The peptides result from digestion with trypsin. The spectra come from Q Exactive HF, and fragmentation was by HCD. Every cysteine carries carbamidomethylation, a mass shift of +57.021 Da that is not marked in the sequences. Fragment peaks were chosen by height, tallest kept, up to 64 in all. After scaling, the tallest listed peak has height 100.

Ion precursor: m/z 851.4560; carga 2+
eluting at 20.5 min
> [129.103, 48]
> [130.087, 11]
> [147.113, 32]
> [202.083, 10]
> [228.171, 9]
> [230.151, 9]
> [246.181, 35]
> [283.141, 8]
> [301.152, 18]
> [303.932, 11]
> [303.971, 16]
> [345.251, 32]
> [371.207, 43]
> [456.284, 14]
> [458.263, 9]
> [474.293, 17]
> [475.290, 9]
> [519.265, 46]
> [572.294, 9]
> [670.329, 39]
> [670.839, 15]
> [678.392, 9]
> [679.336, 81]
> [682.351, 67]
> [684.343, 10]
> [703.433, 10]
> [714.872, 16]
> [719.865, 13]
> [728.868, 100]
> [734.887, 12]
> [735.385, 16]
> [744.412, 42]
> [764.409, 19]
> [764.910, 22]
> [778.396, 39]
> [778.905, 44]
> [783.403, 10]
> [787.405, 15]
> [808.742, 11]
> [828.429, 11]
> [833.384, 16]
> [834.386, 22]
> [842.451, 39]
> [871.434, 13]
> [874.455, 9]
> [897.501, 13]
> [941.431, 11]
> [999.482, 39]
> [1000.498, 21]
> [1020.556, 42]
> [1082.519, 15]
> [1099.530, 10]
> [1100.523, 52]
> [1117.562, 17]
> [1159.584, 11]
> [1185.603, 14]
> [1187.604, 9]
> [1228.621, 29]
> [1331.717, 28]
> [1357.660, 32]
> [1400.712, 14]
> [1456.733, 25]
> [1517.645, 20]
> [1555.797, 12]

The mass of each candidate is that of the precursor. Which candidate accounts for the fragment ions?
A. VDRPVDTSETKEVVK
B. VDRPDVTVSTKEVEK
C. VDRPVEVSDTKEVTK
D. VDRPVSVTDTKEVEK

Answer: A
b and y ions that find a matching peak: 20 for A, 9 for B, 6 for C and 6 for D.

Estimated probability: 99%
Fragment assignments: 147.113 y1+ | 246.181 y2+ | 345.251 y3+ | 474.293 y4+ | 703.433 y6+ | 1020.556 y9+ | 1331.717 y12+ | 744.412 y13++ | 371.207 b3+ | 682.351 b6+ | 783.403 b7+ | 999.482 b9+ | 1100.523 b10+ | 1228.621 b11+ | 1357.660 b12+ | 679.336 b12++ | 1456.733 b13+ | 728.868 b13++ | 1555.797 b14+ | 778.396 b14++ | 129.103 y1-H2O+ | 130.087 y1-NH3+ | 228.171 y2-H2O+ | 456.284 y4-H2O+ | 1117.562 y10-H2O+ | 1082.519 b10-H2O+ | 670.329 b12-H2O++ | 719.865 b13-H2O++ | 842.451 precursor-H2O++ | 230.151 int(TK) | 458.263 int(TKEV) | 778.905 b14++ isotope